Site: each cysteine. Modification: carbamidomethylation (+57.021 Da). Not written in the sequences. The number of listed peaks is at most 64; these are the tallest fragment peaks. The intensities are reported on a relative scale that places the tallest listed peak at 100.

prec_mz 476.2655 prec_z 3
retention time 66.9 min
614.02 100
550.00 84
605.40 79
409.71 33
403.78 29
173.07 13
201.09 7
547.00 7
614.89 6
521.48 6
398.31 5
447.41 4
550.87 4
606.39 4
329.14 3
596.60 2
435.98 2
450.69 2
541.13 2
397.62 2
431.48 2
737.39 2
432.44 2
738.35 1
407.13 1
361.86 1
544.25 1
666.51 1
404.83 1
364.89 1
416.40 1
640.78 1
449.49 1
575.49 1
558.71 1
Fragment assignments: 435.98 y8++, 521.48 y10++ +GN, 550.00 y11++ +G, 614.02 y12++ +Q, 409.71 y12+++, 447.41 y13+++ +L, 201.09 b2 +SL, 329.14 b3 +Q, 547.00 b11-H2O++, 173.07 a2
Best hit: SLQGGNGFHIVGLK - 99%
Modified residues: none; Error: +1.3 ppm; Intensity explained: 63%; Bonds covered: 5 of 13; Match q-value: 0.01; Taxon: Mesomycoplasma hyopneumoniae; Observed mass: 1425.775 Da

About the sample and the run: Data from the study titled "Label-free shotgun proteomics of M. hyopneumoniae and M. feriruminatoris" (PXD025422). The study's record names Mesomycoplasma hyopneumoniae 232 and Mycoplasma feriruminatoris. Recorded for this sample: strain: 232; material: cells; medium: Hayflick medium without glucose with 0.5% sodium pyruvate; time: 48 h growth. The proteins had been digested by trypsin. Mass spectrometer: LTQ Orbitrap Velos. Fragmentation method: CID. Fragment m/z values are accurate only to about 0.5.